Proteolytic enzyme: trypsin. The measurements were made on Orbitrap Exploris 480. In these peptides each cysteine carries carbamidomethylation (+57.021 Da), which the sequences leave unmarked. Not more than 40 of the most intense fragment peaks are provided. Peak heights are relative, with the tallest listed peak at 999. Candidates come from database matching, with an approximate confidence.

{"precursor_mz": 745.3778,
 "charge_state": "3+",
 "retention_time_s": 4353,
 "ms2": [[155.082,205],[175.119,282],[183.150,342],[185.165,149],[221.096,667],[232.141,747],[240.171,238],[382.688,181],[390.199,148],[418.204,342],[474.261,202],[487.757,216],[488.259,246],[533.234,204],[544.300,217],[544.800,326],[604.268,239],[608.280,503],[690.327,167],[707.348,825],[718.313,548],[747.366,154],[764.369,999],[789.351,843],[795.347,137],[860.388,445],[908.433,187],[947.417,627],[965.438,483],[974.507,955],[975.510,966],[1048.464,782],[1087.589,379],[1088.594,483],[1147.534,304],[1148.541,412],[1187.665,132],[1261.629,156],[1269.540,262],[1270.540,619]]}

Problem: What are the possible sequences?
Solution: HDNAGLVGPIIVTSAANADAN[Deamidated]GR [firm, 98%]

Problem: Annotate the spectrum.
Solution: 155.082 int. GP, 175.119 y1, 232.141 y2, 382.688 b8²⁺, 418.204 y4, 487.757 b10²⁺, 488.259 b10²⁺ 13C, 533.234 y5, 544.300 b11²⁺, 604.268 y6, 608.280 b6, 690.327 b7-NH3, 707.348 b7, 718.313 y7, 764.369 b8, 789.351 y8, 860.388 y9, 947.417 y10, 974.507 b10, 975.510 b10 13C, 1048.464 y11, 1087.589 b11, 1088.594 b11 13C, 1147.534 y12, 1148.541 y12 13C

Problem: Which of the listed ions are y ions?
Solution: y1, y2, y4, y5, y6, y7, y8, y9, y10, y11 and y12.

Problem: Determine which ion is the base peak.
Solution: m/z 764.369: b8, the first 8 residues (HDNAGLVG), charge 1+.

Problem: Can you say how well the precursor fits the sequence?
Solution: Against the calculated m/z of 745.3769, the error is +1.3 ppm.

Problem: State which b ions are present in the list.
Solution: b6, b7, b8, b10 and b11.